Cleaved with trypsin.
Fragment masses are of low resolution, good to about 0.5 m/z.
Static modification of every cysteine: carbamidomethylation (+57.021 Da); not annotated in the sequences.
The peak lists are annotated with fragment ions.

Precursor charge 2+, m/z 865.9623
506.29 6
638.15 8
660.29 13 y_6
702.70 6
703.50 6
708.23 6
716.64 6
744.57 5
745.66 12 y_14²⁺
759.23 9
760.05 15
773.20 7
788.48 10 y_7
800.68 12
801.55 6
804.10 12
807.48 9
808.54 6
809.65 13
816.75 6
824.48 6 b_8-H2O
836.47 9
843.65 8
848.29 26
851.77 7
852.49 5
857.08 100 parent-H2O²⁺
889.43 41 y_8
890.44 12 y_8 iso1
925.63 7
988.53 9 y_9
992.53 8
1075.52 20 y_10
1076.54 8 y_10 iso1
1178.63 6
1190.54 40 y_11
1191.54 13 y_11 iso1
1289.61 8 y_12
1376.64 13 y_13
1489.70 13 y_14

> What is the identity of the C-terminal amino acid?
Lysine, K.

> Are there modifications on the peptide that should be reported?
Nope.

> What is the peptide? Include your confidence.
QILSVDSVTQDIDGLK, high